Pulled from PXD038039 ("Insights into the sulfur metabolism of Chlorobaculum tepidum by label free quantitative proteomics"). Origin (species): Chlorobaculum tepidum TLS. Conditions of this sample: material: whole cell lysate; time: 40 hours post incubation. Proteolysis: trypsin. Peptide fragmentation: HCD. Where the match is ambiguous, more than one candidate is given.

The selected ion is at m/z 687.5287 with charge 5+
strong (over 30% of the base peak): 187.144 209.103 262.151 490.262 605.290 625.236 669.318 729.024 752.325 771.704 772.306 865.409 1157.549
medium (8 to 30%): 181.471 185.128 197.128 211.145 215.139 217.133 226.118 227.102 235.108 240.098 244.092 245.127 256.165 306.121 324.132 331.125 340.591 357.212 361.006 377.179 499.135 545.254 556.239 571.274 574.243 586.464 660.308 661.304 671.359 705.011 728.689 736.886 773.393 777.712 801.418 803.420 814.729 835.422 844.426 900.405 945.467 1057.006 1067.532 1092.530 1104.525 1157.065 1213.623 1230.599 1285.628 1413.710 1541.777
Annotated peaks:
262.15 → y2 +SR
377.18 → y3 +D
490.26 → y4 +I
605.29 → y5 +D
752.33 → y6 +M[Oxidation]
865.41 → y7 +I
661.30 → y11^2
209.10 → b2 +HA
324.13 → b3 +D
625.24 → b5 +WD
772.31 → b6 +F
900.41 → b7 +K
1057.01 → b18^2
705.01 → b18^3
1092.53 → b19^2 +A
728.69 → b19^3
771.70 → b20^3 +E
245.13 → y2-NH3
306.12 → b3-H2O
197.13 → internal-PV
729.02 → b19^3 M+1
Best hit: HADWDFKPVSEIGRPFTEAEQQIM[Oxidation]DIDSR
Est. probability: 0.99
PTMs: oxidation on M24; Monoisotopic mass: 3432.6045 Da; Mass error: +0.8 ppm; Matched intensity: 49%; Bond coverage: 14 of 28; Observed mass: 3432.607 Da; Order not shown by the fragments: H1-A2, W4-D5, P8-E18, S28-R29